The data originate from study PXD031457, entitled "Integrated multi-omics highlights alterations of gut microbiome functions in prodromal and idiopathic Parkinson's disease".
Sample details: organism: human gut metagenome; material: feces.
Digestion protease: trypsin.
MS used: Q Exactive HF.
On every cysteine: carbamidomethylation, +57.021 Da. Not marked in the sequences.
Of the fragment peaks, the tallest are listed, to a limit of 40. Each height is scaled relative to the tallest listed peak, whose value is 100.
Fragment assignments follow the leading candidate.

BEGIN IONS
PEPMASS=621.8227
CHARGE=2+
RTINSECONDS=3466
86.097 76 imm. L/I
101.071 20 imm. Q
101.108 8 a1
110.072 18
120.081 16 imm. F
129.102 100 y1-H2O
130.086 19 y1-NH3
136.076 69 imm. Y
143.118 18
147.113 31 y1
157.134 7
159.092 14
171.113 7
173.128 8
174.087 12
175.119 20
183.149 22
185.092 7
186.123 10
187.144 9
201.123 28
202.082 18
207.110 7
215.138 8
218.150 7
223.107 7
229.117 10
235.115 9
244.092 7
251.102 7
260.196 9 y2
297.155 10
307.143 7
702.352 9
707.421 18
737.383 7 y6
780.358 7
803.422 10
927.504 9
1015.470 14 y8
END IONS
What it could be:
1. KVDYSFDQIK (99%)
Elemental formula: C57H87N13O18
Matched intensity: 53%
Backbone bonds with an ion: 4 of 9
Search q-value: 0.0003
Neutral mass: 1241.631 Da
Residues the ladder does not order: K1-V2, D3-Y4, S5-Q8